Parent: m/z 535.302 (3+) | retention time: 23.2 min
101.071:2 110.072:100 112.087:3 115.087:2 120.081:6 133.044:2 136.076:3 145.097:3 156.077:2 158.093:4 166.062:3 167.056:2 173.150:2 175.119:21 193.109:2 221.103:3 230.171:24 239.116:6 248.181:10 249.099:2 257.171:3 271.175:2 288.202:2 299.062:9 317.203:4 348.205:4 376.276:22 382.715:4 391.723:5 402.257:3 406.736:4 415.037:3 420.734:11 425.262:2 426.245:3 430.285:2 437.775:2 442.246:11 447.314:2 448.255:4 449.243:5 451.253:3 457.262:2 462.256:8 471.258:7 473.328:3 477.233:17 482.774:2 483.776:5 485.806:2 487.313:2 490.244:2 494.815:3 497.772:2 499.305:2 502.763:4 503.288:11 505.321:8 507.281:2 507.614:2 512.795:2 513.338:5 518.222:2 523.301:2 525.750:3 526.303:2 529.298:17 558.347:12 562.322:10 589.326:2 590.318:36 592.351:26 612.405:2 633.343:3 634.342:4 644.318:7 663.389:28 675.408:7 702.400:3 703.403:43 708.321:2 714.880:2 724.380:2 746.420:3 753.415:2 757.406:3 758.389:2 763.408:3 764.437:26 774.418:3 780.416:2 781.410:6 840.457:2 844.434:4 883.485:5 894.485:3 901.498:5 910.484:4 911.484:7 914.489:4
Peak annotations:
* 110.072 = imm(H)
* 133.044 = imm(C(cam))
* 221.103 = int HT-H2O
* 230.171 = whole tag
* 239.116 = int HT
* 317.203 = b1+
* 376.276 = y1+
* 420.734 = b5++
* 442.246 = y6-H2O++
* 449.243 = a2+
* 451.253 = y6++
* 462.256 = b6-H2O++
* 471.258 = b6++
* 477.233 = b2+
* 487.313 = y2-H2O+
* 497.772 = b7-H2O++
* 505.321 = y2+
* 529.298 = prec-H2O+++
* 562.322 = a3+
* 590.318 = b3+
* 592.351 = y3+
* 663.389 = y4+
* 675.408 = a4+
* 703.403 = b4+
* 746.420 = y5-H2O+
* 764.437 = y5+
* 840.457 = b5+
* 883.485 = y6-H2O+
* 901.498 = y6+
Putative peptide: [TMT6plex]-SC[Carbamidomethyl]LIHTASEK[TMT6plex] (confidence 0.99)
Modifications: a TMT 6/10/11-plex tag on the N-terminus, carbamidomethylation on C2 and a TMT 6/10/11-plex tag on K10; Share of listed intensity explained: 63%; Backbone bonds with an ion: 9 of 9; From protein: Zinc transporter ZIP6 (Slc39a6, Q4V887); Position in protein: 287-296; Protein's organism: Rattus norvegicus; Precursor neutral mass: 1602.884 Da; Order not fixed by the main ion series: none

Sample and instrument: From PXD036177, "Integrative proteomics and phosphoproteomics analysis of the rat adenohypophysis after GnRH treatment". Taxon: Rattus norvegicus. Sample conditions: material: adenohypophysis; multiplexed conditions: negative control and GnRH (gonadorelin) treated. Protein cleavage by trypsin. Instrument = Q Exactive HF; fragmentation = HCD.